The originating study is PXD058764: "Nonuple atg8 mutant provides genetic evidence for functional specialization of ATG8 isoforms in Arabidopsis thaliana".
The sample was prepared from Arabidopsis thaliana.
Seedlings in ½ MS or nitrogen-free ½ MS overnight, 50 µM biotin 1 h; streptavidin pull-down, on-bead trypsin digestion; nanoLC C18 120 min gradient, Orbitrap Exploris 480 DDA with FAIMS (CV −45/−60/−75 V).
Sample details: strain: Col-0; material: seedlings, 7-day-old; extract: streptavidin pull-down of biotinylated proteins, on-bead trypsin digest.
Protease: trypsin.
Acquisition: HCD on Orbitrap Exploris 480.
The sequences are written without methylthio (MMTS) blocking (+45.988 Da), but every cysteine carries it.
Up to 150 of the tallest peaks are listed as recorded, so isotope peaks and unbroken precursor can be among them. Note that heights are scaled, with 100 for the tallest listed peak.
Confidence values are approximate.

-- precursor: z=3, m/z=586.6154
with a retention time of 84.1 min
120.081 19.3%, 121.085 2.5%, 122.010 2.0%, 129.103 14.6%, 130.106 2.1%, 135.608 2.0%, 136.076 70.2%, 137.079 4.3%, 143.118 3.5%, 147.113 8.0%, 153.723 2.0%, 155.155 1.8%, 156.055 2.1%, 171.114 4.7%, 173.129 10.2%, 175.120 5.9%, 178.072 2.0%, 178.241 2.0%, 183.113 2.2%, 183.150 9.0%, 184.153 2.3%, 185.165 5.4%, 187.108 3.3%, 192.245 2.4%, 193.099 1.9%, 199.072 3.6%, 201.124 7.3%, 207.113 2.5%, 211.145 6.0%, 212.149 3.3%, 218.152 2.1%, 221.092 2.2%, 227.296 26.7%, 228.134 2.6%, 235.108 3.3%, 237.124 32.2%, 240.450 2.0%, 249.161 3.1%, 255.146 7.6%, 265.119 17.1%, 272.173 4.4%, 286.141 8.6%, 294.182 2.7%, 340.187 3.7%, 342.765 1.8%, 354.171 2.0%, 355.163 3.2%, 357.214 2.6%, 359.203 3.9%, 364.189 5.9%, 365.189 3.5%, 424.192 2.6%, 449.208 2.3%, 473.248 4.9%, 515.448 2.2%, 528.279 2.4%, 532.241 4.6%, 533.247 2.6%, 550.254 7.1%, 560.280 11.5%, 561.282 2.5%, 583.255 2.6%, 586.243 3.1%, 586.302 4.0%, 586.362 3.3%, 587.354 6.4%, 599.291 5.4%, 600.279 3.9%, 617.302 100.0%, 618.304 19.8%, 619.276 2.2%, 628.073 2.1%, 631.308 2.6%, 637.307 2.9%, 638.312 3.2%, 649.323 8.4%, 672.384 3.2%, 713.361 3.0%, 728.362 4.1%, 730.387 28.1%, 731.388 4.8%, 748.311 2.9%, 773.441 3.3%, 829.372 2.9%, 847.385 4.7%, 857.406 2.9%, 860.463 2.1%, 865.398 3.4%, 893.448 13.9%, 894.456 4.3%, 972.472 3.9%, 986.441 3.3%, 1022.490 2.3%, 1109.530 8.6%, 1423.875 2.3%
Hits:
#1 TYVADVSEYLGSNSPR	0.99
Mods: none; Elemental formula: C76H116N20O28; Precursor mass error: -1.4 ppm; Bonds covered: 13 of 15; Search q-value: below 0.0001; Precursor neutral mass: 1756.824 Da; Order not shown by the fragments: T1-Y2, A4-D5
Identified fragments: 136.08 is imm. Y; 137.08 is imm. Y iso1; 143.12 is int. VA-CO; 171.11 is int. VA; 175.12 is y1; 187.11 is int. VS; 255.15 is y2-NH3; 265.12 is b2; 272.17 is y2; 286.14 is int. VAD; 359.20 is y3; 364.19 is b3; 473.25 is y4; 532.24 is b5-H2O; 533.25 is b5-H2O iso1; 550.25 is b5; 560.28 is y5; 561.28 is y5 iso1; 599.29 is y6-H2O; 600.28 is y6-NH3; 617.30 is y6; 618.30 is y6 iso1; 631.31 is b6-H2O; 649.32 is b6; 713.36 is y7-NH3; 730.39 is y7; 731.39 is y7 iso1; 847.39 is b8-H2O; 865.40 is b8; 893.45 is y8; 894.46 is y8 iso1; 1022.49 is y9; 1109.53 is y10